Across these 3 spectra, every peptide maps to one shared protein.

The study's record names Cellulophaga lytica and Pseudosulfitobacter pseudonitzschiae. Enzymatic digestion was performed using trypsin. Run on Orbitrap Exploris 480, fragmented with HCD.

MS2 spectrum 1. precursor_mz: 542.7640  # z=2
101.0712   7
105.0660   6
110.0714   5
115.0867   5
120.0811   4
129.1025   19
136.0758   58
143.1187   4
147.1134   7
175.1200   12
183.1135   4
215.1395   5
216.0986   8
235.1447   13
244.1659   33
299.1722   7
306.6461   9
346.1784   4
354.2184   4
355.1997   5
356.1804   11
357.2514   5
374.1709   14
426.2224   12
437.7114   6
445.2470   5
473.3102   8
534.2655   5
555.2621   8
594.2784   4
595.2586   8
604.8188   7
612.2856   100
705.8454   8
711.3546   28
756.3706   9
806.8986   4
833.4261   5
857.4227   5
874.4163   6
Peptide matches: {"(pyro)-QVYVGENHR": "near certain, 99%"}
Peak labels: 175.1200 y1; 426.2224 y3; 555.2621 y4; 612.2856 y5; 306.6461 y5++; 711.3546 y6; 356.1804 y6++; 874.4163 y7; 437.7114 y7++; 374.1709 b3; 594.2784 y5-H2O; 595.2586 y5-NH3; 183.1135 a2; 346.1784 a3; 101.0712 Imm-Q; 110.0714 Imm-H; 136.0758 Imm-Y

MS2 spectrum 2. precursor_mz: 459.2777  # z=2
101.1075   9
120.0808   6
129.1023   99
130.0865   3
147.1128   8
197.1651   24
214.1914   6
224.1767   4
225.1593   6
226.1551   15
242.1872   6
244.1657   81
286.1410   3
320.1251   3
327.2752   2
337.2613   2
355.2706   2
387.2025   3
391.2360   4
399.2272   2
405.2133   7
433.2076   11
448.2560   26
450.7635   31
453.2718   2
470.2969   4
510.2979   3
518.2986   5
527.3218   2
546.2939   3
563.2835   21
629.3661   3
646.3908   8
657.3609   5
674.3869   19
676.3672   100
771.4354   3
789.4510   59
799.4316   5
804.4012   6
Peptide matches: {"KILDGFPK": "near certain, 99%"}
Peak labels: 147.1128 y1; 244.1657 y2; 391.2360 y3; 448.2560 y4; 563.2835 y5; 676.3672 y6; 789.4510 y7; 242.1872 b2; 355.2706 b3; 470.2969 b4; 527.3218 b5; 674.3869 b6; 771.4354 b7; 129.1023 y1-H2O; 130.0865 y1-NH3; 226.1551 y2-H2O; 224.1767 b2-H2O; 225.1593 b2-NH3; 337.2613 b3-H2O; 453.2718 b4-NH3; 510.2979 b5-NH3; 657.3609 b6-NH3; 101.1075 a1; 214.1914 a2; 327.2752 a3; 646.3908 a6; 450.7635 precursor-NH3++; 286.1410 int(LDG); 320.1251 int(DGF); 399.2272 int(ILDG); 433.2076 int(LDGF); 120.0808 Imm-F

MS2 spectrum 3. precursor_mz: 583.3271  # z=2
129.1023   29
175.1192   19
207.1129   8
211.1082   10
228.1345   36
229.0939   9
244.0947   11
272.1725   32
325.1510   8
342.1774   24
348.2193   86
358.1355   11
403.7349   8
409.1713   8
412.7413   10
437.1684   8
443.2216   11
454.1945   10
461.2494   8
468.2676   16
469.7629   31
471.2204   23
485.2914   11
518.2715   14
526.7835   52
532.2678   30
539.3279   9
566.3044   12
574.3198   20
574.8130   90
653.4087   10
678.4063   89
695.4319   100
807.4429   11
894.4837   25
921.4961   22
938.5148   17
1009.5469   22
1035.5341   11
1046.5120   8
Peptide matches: {"LNNEPIGRPR": "near certain, 99%"}
Peak labels: 175.1192 y1; 272.1725 y2; 485.2914 y4; 695.4319 y6; 348.2193 y6++; 412.7413 y7++; 938.5148 y8; 469.7629 y8++; 526.7835 y9++; 228.1345 b2; 342.1774 b3; 471.2204 b4; 894.4837 b8; 468.2676 y4-NH3; 678.4063 y6-NH3; 807.4429 y7-NH3; 403.7349 y7-H2O++; 921.4961 y8-NH3; 461.2494 y8-NH3++; 1035.5341 y9-NH3; 518.2715 y9-NH3++; 211.1082 b2-NH3; 325.1510 b3-NH3; 454.1945 b4-NH3; 574.3198 precursor-H2O++; 574.8130 precursor-NH3++; 229.0939 int(NN); 244.0947 int(NE); 358.1355 int(NNE)

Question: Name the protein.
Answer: Citrate synthase (Celly_2176, F0RF22, Cellulophaga lytica).

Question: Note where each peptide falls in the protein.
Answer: KILDGFPK (119-126), LNNEPIGRPR (401-410), QVYVGENHR (411-419).

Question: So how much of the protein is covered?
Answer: In residues: 27 of 427, or 6%.